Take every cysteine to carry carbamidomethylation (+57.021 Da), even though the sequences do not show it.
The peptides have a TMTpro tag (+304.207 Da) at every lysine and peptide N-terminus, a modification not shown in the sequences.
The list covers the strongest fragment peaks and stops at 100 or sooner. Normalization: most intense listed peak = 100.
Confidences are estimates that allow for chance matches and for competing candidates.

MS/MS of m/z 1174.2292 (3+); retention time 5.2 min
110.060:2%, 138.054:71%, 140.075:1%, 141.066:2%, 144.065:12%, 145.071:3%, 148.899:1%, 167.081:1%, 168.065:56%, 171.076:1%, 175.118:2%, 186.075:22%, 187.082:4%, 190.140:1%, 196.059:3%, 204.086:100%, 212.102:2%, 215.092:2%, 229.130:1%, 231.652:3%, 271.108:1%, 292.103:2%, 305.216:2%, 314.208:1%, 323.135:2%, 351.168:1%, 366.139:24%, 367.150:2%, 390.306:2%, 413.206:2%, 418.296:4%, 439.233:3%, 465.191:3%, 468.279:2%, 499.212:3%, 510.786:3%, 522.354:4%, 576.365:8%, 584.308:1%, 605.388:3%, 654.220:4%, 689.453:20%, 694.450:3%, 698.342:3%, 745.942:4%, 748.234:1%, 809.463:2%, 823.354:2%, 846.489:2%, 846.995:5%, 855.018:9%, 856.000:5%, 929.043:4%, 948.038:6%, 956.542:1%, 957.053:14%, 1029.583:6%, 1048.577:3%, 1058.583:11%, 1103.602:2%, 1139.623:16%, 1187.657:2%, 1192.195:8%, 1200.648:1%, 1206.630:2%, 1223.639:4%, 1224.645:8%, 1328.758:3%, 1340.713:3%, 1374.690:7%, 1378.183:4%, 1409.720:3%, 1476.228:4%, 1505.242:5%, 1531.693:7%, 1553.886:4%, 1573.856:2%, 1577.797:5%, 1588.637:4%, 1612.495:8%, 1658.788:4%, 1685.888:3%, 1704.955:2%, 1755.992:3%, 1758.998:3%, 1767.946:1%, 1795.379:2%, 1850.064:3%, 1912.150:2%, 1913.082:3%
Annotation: [(522.354, "y2 +AK"), (694.450, "y4 +TA"), (809.463, "y5 +D"), (510.786, "y7++ +PN"), (418.296, "b1 +L"), (576.365, "b3 +SA"), (689.453, "b4 +I"), (1187.657, "b9"), (390.306, "a1"), (138.054, "HexNAc fragment"), (144.065, "HexNAc fragment"), (168.065, "HexNAc-2H2O"), (186.075, "HexNAc-H2O"), (204.086, "HexNAc"), (366.139, "HexHexNAc"), (855.018, "Y0++"), (956.542, "Y1++"), (1029.583, "Y1+Fuc++"), (212.102, "int(PN)"), (499.212, "int(PNDTA)"), (145.071, "HexNAc fragment isotope")]
Proposed sequence: LSAIPN[+1809.6661]DTAAK at M+2, high, 90%
PTMs: an N-glycan of composition HexNAc5Hex4Fuc1 on N6 | Calculated monoisotopic mass: 3517.6677 Da | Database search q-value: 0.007 | Protein: Laminin subunit alpha-2 (LAMA2, P24043) | Neutral mass: 3519.666 Da (M+2 peak) | Order not fixed by the main ion series: S2-A3, P5-N6, T8-A9, A10-K11

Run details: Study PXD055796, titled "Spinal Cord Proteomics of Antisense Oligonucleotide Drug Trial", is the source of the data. Taxonomy: Homo sapiens. Conditions of this sample: run type: fraction series; material: spinal cord tissue; extract: high-pH reversed-phase peptide fraction; fraction: 87. Protease used: trypsin. The mass spectrometer used was Orbitrap Astral, with HCD as the fragmentation method.